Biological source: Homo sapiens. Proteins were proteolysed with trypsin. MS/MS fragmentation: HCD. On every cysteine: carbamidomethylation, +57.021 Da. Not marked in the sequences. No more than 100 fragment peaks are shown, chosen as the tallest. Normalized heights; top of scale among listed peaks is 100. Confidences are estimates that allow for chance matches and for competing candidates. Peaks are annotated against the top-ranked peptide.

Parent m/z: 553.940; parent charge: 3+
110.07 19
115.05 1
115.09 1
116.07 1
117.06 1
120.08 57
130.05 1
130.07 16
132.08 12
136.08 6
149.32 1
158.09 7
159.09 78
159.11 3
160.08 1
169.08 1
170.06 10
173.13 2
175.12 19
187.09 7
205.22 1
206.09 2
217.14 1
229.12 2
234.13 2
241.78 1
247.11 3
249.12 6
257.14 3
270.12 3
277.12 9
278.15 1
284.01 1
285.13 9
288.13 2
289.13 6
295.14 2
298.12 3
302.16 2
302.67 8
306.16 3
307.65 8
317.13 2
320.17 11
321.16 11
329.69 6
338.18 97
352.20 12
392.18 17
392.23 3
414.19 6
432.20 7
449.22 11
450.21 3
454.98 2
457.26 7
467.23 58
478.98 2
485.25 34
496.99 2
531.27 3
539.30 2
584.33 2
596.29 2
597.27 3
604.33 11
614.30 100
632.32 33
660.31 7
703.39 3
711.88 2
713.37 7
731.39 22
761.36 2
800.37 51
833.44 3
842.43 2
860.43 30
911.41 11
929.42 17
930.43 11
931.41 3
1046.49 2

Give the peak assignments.
y1 +R 175.12
y3 +EY 467.23
y4 +F 614.30
y4^2 307.65
y5 +W 800.37
y6 +E 929.42
b3 +SLH 338.18
b4 +F 485.25
b5 +F 632.32
b6 +V 731.39
b7 +E 860.43
y1-NH3 158.09
y2-NH3 321.16
y3-H2O 449.22
y4-H2O 596.29
y4-NH3 597.27
y5-NH3^2 392.18
y6-H2O 911.41
b3-H2O 320.17
b6-H2O 713.37
b7-H2O 842.43
a2 173.13
a4 457.26
a5 604.33
a6 703.39
int(VE) 229.12
int(FE-CO) 249.12
int(HF-CO) 257.14
int(FE) 277.12
int(HF) 285.13
int(FF) 295.14
int(HFFV) 531.27
H immonium 110.07
F immonium 120.08
Y immonium 136.08
W immonium 159.09

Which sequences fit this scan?
SLHFFVEWFEYR (99%)

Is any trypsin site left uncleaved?
No site was missed.

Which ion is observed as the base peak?
m/z 614.30, ion y4, the last 4 residues (FEYR), charge 1+.

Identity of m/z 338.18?
m/z 338.18 is labelled b3, which refers to the first 3 residues (SLH), charge 1+.